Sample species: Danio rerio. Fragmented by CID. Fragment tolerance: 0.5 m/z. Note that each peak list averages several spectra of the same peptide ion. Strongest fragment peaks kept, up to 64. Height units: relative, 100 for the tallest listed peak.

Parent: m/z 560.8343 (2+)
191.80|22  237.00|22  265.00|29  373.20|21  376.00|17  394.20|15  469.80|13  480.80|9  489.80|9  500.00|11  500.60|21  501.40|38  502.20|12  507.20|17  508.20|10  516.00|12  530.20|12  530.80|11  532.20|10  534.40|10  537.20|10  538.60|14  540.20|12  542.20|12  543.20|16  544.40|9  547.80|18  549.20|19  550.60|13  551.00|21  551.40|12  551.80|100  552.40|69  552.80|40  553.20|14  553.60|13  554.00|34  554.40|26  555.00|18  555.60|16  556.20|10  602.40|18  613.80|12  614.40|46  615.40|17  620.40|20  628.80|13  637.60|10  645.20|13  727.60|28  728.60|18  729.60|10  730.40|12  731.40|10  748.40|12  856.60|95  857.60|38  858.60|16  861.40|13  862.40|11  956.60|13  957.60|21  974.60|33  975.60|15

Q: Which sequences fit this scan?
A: {"YTELLQLIK": "high"}

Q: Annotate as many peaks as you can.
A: 551.80: p-H2O(2+), 856.60: y7, 614.40: y5, 857.60: y7 iso1, 501.40: y4, 974.60: b8, 727.60: y6, 373.20: y3, 957.60: y8, 620.40: b5, 602.40: b5-H2O, 615.40: y5 iso1, 507.20: b4, 394.20: b3, 975.60: b8 iso1, 956.60: b8-H2O, 748.40: b6, 730.40: b6-H2O, 502.20: y4 iso1

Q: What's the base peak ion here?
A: Ion p-H2O(2+) is the peak at m/z 551.80: the whole peptide after loss of water.

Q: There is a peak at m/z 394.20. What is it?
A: The annotation at m/z 394.20 is b3, which stands for the first 3 residues (YTE), charge 1+.